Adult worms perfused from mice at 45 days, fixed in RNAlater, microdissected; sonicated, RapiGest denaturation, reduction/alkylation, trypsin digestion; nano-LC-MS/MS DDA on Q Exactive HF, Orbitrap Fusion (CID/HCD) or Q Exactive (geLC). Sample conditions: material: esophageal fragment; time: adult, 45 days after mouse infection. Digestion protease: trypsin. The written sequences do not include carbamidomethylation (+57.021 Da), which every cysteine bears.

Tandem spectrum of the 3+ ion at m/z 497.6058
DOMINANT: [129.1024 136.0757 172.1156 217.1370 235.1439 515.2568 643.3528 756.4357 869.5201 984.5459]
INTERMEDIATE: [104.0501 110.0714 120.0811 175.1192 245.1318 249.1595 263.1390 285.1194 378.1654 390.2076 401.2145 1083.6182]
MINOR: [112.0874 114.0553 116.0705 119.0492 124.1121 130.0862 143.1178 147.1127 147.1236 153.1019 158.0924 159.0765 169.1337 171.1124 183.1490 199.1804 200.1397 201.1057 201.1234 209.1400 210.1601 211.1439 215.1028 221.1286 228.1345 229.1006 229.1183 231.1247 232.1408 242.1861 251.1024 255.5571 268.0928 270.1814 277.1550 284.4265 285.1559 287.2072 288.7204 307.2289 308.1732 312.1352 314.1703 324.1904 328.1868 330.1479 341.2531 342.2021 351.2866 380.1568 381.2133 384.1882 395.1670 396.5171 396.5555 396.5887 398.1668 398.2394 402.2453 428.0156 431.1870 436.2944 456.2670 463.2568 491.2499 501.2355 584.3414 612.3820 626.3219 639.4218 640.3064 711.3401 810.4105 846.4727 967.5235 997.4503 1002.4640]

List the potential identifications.
MIYVDLLKNPER (confidence 99%)

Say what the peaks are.
112.0874 imm R-NH3; 136.0757 imm Y; 158.0924 y1-NH3; 175.1192 y1; 201.1234 internal-DL-CO; 215.1028 internal-VD; 217.1370 a2; 229.1183 internal-DL; 235.1439 internal-YV-CO; 242.1861 internal-LK; 245.1318 b2; 249.1595 internal-IY-CO; 263.1390 internal-YV; 277.1550 internal-IY; 328.1868 internal-VDL; 342.2021 internal-DLL; 378.1654 internal-YVD; 384.1882 y3-NH3; 401.2145 y3; 491.2499 internal-IYVD; 515.2568 y4; 626.3219 y5-NH3; 643.3528 y5; 756.4357 y6; 869.5201 y7; 967.5235 y8-NH3; 984.5459 y8; 1083.6182 y9

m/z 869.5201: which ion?
The peak at m/z 869.5201 comes from y7, that is, the last 7 residues (LLKNPER), charge 1+.